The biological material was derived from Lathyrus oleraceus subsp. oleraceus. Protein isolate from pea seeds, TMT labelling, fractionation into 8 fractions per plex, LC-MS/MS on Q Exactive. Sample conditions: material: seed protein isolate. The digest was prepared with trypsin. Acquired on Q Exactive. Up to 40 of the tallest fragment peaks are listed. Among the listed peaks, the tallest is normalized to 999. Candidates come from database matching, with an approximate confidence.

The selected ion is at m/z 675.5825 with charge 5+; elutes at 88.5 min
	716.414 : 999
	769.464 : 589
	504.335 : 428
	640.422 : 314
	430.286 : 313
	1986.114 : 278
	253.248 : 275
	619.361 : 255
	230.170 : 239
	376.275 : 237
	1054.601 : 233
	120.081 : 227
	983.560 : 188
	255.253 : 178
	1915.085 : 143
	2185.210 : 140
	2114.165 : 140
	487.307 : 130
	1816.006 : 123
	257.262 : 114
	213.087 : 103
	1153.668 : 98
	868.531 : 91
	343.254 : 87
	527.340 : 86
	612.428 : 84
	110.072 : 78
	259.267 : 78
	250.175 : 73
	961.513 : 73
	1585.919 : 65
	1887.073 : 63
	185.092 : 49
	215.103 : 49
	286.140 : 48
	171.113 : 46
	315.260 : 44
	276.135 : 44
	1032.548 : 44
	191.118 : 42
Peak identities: 376.28: y1 +K[TMT6plex], 504.34: y2 +Q, 619.36: y3 +D, 716.41: y4 +P, 343.25: b1 +[TMT6plex]-I, 430.29: b2 +S, 527.34: b3 +P, 640.42: b4 +I, 769.46: b5 +E, 868.53: b6 +V, 983.56: b7 +D, 1054.60: b8 +A, 1153.67: b9 +V, 1816.01: b15, 1915.09: b16 +V, 1986.11: b17 +A, 2114.17: b18 +Q, 2185.21: b19 +A, 487.31: y2-NH3, 1585.92: b13-H2O, 315.26: a1, 612.43: a4, 1887.07: a16, 171.11: AV internal, 185.09: SP internal, 213.09: PD internal, 215.10: VD internal, 276.14: AFG internal, 286.14: VDA internal, 110.07: Imm-H, 120.08: Imm-F, 230.17: tag ion
Assignment: [TMT6plex]-ISPIEVDAVLLSHPDVAQAVAFGVPDQK[TMT6plex] 99%
PTMs: a TMT 6/10/11-plex tag on the N-terminus and a TMT 6/10/11-plex tag on K28
Chemical formula: C148[13C]8H251N35[15N]2O45
Calculated monoisotopic mass: 3372.8699 Da
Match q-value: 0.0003
Protein: Oxalate--CoA ligase (KIW84_012863, A0A9D5GWX9)
Residues: 428-455
Order not fixed by the main ion series: L10-D15, V20-V24